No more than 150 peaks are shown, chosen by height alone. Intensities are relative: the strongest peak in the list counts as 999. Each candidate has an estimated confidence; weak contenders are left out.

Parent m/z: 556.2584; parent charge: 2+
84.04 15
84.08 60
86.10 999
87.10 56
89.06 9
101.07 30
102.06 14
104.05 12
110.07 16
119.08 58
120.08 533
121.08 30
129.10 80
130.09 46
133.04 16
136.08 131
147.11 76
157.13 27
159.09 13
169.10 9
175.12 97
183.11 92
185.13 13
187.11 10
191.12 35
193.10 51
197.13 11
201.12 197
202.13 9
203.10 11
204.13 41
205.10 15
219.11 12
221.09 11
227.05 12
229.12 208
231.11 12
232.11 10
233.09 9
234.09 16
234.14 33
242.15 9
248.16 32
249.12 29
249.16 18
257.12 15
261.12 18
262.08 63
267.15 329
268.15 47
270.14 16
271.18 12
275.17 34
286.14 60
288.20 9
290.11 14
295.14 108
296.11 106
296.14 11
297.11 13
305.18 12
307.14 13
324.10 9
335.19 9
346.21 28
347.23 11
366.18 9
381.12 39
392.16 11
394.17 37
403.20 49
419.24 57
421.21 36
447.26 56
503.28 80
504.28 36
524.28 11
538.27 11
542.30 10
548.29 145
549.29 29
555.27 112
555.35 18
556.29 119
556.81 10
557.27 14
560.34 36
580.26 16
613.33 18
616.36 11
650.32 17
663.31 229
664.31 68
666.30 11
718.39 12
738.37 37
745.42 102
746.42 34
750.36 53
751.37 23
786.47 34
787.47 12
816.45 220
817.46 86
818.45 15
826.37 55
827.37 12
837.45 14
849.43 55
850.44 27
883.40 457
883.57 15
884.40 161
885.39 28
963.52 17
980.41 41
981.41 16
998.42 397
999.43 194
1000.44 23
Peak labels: 175.12 is y1 +R; 288.20 is y2 +I; 419.24 is y3 +M; 548.29 is y4 +E; 663.31 is y5 +D; 826.37 is y6 +Y; 883.40 is y7 +G; 998.42 is y8 +N(deam); 229.12 is b2 +IN(deam); 286.14 is b3 +G; 271.18 is y2-NH3; 980.41 is y8-H2O; 201.12 is a2; 193.10 is int(GY-CO); 221.09 is int(GY); 84.04 is immonium E-H2O; 86.10 is immonium L/I; 102.06 is immonium E; 104.05 is immonium M; 136.08 is immonium Y; 87.10 is immonium L/I M+1; 202.13 is a2 M+1; 549.29 is y4 M+1; 664.31 is y5 M+1; 827.37 is y6 M+1; 884.40 is y7 M+1; 981.41 is y8-H2O M+1; 999.43 is y8 M+1; 1000.44 is y8 M+2
Proposed peptides:
1) IN(deam)GYDEMIR - 99%
PTMs: deamidation on N2; Elemental formula: C47H74N12O17S; Share of listed intensity explained: 50%; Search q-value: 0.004; Order not fixed by the main ion series: none

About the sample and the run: This sample is of Nezara viridula origin. Conditions of this sample: material: salivary glands; sex and stage: mature female; extract: soluble protein extract, trypsin digest. Proteolysis was carried out with trypsin. Instrument used: Q Exactive Plus.